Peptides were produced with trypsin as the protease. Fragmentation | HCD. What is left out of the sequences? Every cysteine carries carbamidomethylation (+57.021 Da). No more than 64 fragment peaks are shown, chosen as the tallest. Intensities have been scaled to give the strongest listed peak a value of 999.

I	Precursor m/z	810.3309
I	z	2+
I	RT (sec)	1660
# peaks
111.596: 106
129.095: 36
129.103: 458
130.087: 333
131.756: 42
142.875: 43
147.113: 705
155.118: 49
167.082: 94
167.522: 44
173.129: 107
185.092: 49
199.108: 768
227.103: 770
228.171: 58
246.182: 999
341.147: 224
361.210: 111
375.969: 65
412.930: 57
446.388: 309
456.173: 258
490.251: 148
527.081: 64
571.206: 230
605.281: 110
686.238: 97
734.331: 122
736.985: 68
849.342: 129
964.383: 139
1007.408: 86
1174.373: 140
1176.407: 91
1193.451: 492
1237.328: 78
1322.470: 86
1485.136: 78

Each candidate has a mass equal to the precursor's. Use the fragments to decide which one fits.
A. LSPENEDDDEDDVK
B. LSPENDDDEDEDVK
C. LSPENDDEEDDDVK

The answer is LSPENDDDEDEDVK, option B.

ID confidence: high
Fragment ions: 129.103: y(1)-H2O+, 130.087: y(1)-NH3+, 147.113: y(1)+, 167.082: internal SP-H2O, 173.129: a(2)+, 185.092: internal SP, 199.108: internal PE-CO, 227.103: internal PE, 228.171: y(2)-H2O+, 246.182: y(2)+, 341.147: internal PEN, 361.210: y(3)+, 456.173: internal PEND, 490.251: y(4)+, 571.206: internal PENDD, 605.281: y(5)+, 734.331: y(6)+, 849.342: y(7)+, 964.383: y(8)+, 1176.407: y(10)-NH3+, 1193.451: y(10)+, 1322.470: y(11)+